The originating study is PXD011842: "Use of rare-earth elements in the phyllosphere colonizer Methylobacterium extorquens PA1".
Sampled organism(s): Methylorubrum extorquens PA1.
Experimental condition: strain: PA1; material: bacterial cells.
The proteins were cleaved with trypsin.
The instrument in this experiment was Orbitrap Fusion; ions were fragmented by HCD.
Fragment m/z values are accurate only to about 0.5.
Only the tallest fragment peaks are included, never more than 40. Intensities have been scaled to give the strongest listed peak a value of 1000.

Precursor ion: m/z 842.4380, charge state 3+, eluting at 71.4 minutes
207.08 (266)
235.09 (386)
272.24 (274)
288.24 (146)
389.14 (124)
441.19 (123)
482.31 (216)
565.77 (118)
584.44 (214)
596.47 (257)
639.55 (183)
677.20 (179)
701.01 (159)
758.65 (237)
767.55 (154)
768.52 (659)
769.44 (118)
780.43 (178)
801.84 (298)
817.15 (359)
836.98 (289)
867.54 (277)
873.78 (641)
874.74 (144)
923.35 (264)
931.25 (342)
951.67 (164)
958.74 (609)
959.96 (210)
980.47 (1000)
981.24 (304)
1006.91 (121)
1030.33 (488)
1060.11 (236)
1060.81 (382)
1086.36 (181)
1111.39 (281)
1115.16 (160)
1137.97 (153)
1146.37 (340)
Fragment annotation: 596.47 y10^2, 767.55 y14^2, 817.15 y15^2, 873.78 y16^2, 923.35 y17^2, 951.67 y18^2, 980.47 y19^2, 1060.11 y20^2, 1146.37 y22^2, 235.09 b2, 780.43 b8, 288.24 b3-H2O, 389.14 b4-H2O, 207.08 a2, 482.31 y8^2 or y13-H2O^3, 758.65 y14-H2O^2 or y22-H2O^3
Sequences that fit:
1. AYATC[+57.0215]GGVLVAVGDVERGELVPHR - 90%
Modified residues: carbamidomethylation on C5
Molecular formula: C109H177N33O34S
Error: +2.6 ppm
Explained intensity: 44%
Backbone bonds with an ion: 9 of 23
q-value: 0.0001
Neutral mass: 2524.292 Da
Stretches of unproven order: A1-Y2, A3-T4, A11-D14, V15-R24